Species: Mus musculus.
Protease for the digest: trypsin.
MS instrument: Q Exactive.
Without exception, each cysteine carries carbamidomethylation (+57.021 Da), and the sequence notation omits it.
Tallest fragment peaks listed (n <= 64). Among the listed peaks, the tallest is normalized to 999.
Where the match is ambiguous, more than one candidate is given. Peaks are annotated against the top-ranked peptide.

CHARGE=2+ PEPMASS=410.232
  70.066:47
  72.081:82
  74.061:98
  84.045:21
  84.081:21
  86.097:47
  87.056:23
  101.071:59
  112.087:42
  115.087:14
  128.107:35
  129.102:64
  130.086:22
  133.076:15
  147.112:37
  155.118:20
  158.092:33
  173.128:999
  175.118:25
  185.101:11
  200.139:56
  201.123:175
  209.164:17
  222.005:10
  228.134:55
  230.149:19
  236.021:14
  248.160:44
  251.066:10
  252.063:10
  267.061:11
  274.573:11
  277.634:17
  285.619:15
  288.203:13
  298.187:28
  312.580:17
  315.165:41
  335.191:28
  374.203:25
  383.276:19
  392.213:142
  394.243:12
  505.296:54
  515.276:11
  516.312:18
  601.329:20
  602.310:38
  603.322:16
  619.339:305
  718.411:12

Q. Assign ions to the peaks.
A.
- y1, 147.112
- y2, 248.160
- y3, 335.191
- y4, 392.213
- y5, 505.296
- y6, 619.339
- y7, 718.411
- b2, 201.123
- b3, 315.165
- y1-H2O, 129.102
- y1-NH3, 130.086
- y2-H2O, 230.149
- y4-H2O, 374.203
- y6-H2O, 601.329
- y6-NH3, 602.310
- a1, 74.061
- a2, 173.128
- int NI-CO, 200.139
- int NI, 228.134
- imm V, 72.081
- imm K-NH3, 84.081
- imm L/I, 86.097
- imm N, 87.056

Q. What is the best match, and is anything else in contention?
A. TVNIGSTK (99%)

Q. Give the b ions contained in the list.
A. b2 and b3.